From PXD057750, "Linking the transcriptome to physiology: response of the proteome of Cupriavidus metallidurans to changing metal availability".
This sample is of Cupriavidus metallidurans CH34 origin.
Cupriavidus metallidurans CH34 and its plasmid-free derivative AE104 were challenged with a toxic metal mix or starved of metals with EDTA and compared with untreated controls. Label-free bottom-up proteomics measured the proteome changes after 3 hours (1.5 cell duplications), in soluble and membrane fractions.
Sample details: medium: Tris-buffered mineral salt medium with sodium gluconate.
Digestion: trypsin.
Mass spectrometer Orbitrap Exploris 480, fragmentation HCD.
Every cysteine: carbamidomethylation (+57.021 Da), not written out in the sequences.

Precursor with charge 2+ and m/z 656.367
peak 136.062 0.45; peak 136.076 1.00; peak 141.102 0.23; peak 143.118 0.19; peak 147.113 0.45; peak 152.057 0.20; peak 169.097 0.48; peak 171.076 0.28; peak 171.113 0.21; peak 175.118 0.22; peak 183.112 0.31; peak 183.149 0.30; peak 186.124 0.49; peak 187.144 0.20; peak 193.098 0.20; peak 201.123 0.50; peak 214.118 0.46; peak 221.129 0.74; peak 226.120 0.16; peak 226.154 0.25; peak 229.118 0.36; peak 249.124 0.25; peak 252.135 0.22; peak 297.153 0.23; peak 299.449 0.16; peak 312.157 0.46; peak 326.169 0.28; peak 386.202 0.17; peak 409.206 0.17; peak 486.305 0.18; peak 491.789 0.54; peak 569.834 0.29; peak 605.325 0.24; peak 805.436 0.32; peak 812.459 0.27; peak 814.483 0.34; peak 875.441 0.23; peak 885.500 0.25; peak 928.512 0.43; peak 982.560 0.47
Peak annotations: 147.113 -> y1 +K, 814.483 -> y8, 885.500 -> y9 +A, 982.560 -> y10 +P, 491.789 -> y10 2+, 229.118 -> b2 +EV, 312.157 -> b3-H2O, 409.206 -> b4-H2O, 201.123 -> a2, 297.153 -> int(PAQ)
Top candidate: EVTPAQVQAVAAK
Confidence in the match: 90%
Modifications: none
Formula: C57H98N16O19
Calculated monoisotopic mass: 1310.7194 Da
Explained intensity: 29%
From protein: Peptidase M16-like protein (Zn-dependent peptidase) (Rmet_0282, Q1LRQ8)
Species: Cupriavidus metallidurans
Precursor neutral mass: 1310.719 Da